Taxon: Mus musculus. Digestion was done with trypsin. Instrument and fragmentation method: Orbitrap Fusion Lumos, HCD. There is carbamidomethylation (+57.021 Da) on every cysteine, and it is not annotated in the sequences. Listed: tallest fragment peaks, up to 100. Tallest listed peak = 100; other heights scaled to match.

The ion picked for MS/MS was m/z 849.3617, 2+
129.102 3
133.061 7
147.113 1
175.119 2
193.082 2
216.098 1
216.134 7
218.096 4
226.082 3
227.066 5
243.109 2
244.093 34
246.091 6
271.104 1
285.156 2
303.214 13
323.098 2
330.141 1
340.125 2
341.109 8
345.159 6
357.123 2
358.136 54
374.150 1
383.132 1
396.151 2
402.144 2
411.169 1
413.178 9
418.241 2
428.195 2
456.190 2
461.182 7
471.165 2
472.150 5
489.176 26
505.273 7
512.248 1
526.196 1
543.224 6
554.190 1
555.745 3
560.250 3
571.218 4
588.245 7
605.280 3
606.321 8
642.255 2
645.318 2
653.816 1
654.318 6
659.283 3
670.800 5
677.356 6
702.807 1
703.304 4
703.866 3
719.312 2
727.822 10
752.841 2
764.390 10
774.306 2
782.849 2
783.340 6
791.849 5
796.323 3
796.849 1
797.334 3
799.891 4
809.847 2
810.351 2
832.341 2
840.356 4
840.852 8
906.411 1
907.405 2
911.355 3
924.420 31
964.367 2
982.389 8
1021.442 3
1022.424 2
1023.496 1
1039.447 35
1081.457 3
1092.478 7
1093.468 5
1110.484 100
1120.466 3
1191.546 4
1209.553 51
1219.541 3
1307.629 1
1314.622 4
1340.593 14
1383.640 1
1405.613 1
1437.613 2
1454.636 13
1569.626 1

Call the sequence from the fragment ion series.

Precursor: m/z 849.3617; charge: 2+; neutral mass: 1696.709 Da.

Take water plus a proton (19.018) as the start and read the y series from the C-terminus:
y1 147.113: +128.095 = K
y2 303.214: +156.101 = R
y3 418.241: +115.027 = D
y4 505.273: +87.032 = S
y5 606.321: +101.048 = T
y6 677.356: +71.035 = A
y7 764.390: +87.034 = S
y8 924.420: +160.030 = C(+57.02)
y9 1039.447: +115.027 = D
y10 1110.484: +71.037 = A
y11 1209.553: +99.069 = V
y12 1340.593: +131.040 = M
y13 1454.636: +114.043 = N
Step from the last y ion to MH+: 243.08 = a gap (could be D + Q, or E + N, in either order)

Take a proton (1.007) as the start and read the b series from the N-terminus:
b2 244.093: +243.086 = a gap (could be D + Q, or E + N, or G + W, in either order)
b3 358.136: +114.043 = N
b4 489.176: +131.040 = M
b5 588.245: +99.069 = V
b6 659.283: +71.038 = A
b7 774.306: +115.023 = D

What the steps support is [243.086 Da]NMVADCSATSDRK; they leave the rest open.

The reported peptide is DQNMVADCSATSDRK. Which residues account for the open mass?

- DQ: calculated 243.086, observed 243.086
Peptide mass: 1696.714 Da (calculated).

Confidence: 0.99
Annotated peaks: 129.102 -> y1-H2O+ | 147.113 -> y1+ | 216.098 -> a2+ | 218.096 -> internal NM-CO | 226.082 -> b2-H2O+ | 227.066 -> b2-NH3+ | 243.109 -> internal QN | 244.093 -> b2+ | 246.091 -> internal NM | 303.214 -> y2+ | 330.141 -> a3+ | 340.125 -> b3-H2O+ | 341.109 -> b3-NH3+ | 345.159 -> internal NMV | 358.136 -> b3+ | 374.150 -> internal QNM | 418.241 -> y3+ | 461.182 -> a4+ | 471.165 -> b4-H2O+ | 472.150 -> b4-NH3+ | 489.176 -> b4+ | 505.273 -> y4+ | 555.745 -> y10++ | 560.250 -> a5+ | 571.218 -> b5-NH3+ | 588.245 -> b5+ | 605.280 -> y11++ | 606.321 -> y5+ | 642.255 -> b6-NH3+ | 659.283 -> b6+ | 670.800 -> y12++ | 677.356 -> y6+ | 719.312 -> y13-NH3++ | 727.822 -> y13++ | 764.390 -> y7+ | 774.306 -> b7+ | 782.849 -> y14-H2O++ | 783.340 -> y14-NH3++ | 791.849 -> y14++ | 840.356 -> p-H2O++ | 840.852 -> p-NH3++ | 906.411 -> y8-H2O+ | 924.420 -> y8+ | 1021.442 -> y9-H2O+ | 1022.424 -> y9-NH3+ | 1039.447 -> y9+ | 1092.478 -> y10-H2O+ | 1093.468 -> y10-NH3+ | 1110.484 -> y10+ | 1191.546 -> y11-H2O+ | 1209.553 -> y11+ | 1340.593 -> y12+ | 1437.613 -> y13-NH3+ | 1454.636 -> y13+